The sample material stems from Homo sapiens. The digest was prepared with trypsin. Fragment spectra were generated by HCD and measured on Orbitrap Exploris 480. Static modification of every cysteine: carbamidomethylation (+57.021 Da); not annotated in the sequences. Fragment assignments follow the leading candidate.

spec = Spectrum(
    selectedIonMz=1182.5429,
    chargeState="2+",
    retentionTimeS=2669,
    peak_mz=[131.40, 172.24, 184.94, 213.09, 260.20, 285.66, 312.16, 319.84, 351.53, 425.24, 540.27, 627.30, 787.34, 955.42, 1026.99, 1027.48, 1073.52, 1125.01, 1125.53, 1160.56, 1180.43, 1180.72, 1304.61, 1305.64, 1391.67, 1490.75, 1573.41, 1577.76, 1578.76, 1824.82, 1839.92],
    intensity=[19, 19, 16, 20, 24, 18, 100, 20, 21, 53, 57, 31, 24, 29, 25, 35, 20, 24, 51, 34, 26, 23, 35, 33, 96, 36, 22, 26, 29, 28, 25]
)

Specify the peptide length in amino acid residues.
Residue count: 23.

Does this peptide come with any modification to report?
No, none to report.

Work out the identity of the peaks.
y2 +LK = 260.20; y10 = 1073.52; y11 +S = 1160.56; y13 +GS = 1304.61; y14 +S = 1391.67; y15 +V = 1490.75; y16 +S = 1577.76; y18 +SC = 1824.82; y20 2+ +LD = 1026.99; y22 2+ +PV = 1125.01; b2 +DP = 213.09; b3 +V = 312.16; b4 +L = 425.24; b5 +D = 540.27; b6 +S = 627.30; b7 +C = 787.34; b9-H2O = 955.42; y16 iso1 = 1578.76

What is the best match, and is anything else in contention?
DPVLDSCSVSGSSAGSSCHTILK 99%

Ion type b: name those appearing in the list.
b2, b3, b4, b5, b6 and b7.

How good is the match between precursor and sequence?
Error -0.9 ppm vs. calculated m/z 1182.5439.

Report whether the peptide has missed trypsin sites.
Zero.